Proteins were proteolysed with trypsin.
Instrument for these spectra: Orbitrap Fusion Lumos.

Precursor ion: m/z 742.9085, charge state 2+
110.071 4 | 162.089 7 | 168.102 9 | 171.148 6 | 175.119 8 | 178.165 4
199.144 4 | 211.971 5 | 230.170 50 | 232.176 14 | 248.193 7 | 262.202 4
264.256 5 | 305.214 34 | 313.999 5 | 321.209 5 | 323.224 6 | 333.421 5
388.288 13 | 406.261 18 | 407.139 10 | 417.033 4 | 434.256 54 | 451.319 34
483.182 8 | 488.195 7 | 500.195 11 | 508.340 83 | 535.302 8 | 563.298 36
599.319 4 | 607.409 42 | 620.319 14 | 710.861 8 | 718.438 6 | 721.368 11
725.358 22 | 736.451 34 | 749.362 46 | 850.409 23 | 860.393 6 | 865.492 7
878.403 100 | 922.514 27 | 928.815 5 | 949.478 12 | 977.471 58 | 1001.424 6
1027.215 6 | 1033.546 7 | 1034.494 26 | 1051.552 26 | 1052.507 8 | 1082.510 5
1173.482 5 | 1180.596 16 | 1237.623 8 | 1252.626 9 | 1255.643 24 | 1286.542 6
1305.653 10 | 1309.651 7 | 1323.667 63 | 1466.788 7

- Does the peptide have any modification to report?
  Yes, the peptide has a TMTpro tag on the N-terminus and a TMTpro tag on K8.

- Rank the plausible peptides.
  * (+304.21)-EEGEEVGK(+304.21) (prob. 99%)

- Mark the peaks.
  878.403 (b5); 508.340 (y2); 977.471 (b6); 434.256 (b1); 749.362 (b4); 607.409 (y3); 563.298 (b2); 736.451 (y4); 451.319 (y1); 305.214 (cleaved tag); 922.514 (y6); 1034.494 (b7); 1051.552 (y7); 850.409 (a5); 406.261 (a1); 620.319 (b3); 949.478 (a6); 721.368 (a4); 535.302 (a2); 865.492 (y5); 1033.546 (y7-H2O); 718.438 (y4-H2O); 860.393 (b5-H2O)

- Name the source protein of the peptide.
  Coiled-coil domain-containing protein 12 (Ccdc12, Q8R344), residues 46 to 53.

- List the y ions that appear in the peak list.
  y1, y2, y3, y4, y5, y6 and y7.